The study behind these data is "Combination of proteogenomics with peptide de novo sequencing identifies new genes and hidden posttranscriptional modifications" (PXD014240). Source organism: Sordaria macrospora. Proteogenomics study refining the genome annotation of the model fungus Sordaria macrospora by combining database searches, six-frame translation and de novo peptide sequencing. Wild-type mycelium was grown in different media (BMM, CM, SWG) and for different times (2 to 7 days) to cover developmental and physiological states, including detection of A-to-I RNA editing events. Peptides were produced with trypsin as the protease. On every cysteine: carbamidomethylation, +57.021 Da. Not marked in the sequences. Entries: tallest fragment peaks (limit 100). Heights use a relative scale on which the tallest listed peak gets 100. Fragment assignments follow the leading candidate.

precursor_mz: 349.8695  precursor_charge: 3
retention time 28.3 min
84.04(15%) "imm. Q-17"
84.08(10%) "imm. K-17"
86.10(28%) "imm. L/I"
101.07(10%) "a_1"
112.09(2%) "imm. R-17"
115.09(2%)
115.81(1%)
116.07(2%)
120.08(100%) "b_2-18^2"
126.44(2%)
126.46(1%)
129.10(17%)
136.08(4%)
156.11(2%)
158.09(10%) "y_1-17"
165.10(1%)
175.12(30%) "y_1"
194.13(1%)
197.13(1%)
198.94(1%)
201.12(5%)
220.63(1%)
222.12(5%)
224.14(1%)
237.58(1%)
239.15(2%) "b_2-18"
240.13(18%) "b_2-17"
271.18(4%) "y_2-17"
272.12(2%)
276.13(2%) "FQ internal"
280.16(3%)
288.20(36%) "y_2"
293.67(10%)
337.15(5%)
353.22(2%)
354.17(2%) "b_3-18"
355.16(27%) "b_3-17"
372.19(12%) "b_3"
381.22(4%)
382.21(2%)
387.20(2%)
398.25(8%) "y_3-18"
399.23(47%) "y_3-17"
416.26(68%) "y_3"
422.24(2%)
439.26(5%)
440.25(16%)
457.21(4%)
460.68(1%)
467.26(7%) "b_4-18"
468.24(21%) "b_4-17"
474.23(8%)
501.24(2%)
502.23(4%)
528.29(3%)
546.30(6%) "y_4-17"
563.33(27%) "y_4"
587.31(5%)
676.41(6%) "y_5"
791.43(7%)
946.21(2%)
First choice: QKDIFQLR
Confidence: almost certain, 99%
PTMs: none | Molecular formula: C47H78N14O13 | Calculated mass: 1046.5873 Da | Mass error: -0.6 ppm | Matched intensity: 78% | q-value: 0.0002 | Organism: Sordaria macrospora | Precursor neutral mass: 1046.587 Da | Order taken from the database: Q1-D3